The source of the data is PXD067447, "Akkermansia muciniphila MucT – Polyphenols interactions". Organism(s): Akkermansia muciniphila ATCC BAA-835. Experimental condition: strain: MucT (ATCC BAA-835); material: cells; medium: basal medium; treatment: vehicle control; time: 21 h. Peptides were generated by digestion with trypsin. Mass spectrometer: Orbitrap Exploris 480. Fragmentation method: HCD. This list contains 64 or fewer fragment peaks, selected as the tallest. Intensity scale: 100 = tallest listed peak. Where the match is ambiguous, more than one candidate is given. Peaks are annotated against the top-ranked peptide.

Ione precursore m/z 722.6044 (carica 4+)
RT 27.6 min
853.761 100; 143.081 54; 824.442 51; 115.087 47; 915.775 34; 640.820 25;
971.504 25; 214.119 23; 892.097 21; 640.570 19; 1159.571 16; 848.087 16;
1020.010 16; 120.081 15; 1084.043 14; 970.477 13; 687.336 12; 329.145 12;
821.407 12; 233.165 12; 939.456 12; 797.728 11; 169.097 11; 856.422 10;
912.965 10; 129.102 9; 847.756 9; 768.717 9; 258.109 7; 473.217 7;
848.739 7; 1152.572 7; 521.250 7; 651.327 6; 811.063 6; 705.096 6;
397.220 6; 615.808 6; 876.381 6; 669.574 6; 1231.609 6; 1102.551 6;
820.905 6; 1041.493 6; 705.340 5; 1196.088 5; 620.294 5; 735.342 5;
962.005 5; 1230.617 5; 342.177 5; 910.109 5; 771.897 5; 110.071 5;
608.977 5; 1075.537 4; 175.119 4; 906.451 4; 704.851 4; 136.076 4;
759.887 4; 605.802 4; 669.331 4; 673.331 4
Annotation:
110.071  imm(H)
115.087  a2
120.081  imm(F)
129.102  y1-H2O
143.081  b2
169.097  internal-PA
214.119  b3
258.109  internal-AAD
329.145  b4
521.250  y9(2+)
608.977  y16(3+)
669.331  y24(4+)
768.717  y20(3+)
797.728  y21(3+)
820.905  y14(2+)
821.407  y22(3+)
853.761  y23(3+)
856.422  y15(2+)
892.097  y24(3+)
912.965  y16(2+)
915.775  y25(3+)
939.456  y26(3+)
970.477  y17(2+)
1020.010  y18(2+)
1041.493  y9
1075.537  y19-NH3(2+)
1084.043  y19(2+)
1152.572  y20(2+)
1196.088  y21(2+)
1231.609  y22(2+)
Likeliest peptide: AAADPASHQVDIALTRNDGTCFRWSGK [confident]
Calculated monoisotopic mass: 2886.3831 Da
Bond coverage: 14 of 26
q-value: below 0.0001
Another precursor seems to contribute: AAAAGMFPGGYFKR, charge 2, m/z 722.36; its peaks: y1 175.119, b5 342.177, b6 473.217, y7 824.442, y9 1102.551, y10 1159.571, y11 1230.617